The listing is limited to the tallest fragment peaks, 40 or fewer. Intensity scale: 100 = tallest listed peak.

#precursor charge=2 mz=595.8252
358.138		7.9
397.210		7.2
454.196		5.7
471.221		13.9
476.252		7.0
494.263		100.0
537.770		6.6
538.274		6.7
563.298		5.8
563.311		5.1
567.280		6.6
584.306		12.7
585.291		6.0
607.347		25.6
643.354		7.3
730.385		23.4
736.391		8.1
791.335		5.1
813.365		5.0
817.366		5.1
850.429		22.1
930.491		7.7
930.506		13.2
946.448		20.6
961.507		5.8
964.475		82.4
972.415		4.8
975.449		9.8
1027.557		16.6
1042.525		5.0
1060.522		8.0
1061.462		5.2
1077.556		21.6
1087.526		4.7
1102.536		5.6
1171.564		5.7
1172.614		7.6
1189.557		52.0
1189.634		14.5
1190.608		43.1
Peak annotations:
397.21,y3
494.26,y4
607.35,y5
736.39,y6
850.43,y7
964.48,y8
1077.56,y9
584.31,b5
476.25,y4-H2O
567.28,b5-NH3
358.14,internal NNE
471.22,internal INNE
Sequences that fit:
#1 IINNEIPSYK (confident, 99%)
Molecular formula: C54H87N13O17
Calculated monoisotopic mass: 1189.6343 Da
Precursor mass error: +1.3 ppm
Bond coverage: 7 of 9
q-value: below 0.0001
Precursor neutral mass: 1189.636 Da
Residues whose order the peaks leave open: S8-K10

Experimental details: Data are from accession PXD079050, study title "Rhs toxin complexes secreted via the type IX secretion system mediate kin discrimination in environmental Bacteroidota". Sample species: Chryseobacterium nematophagum. Experimental condition: material: culture supernatant (secreted proteins); time: overnight culture; extract: TCA precipitation. Digestion enzyme: trypsin. Data acquired on timsTOF HT.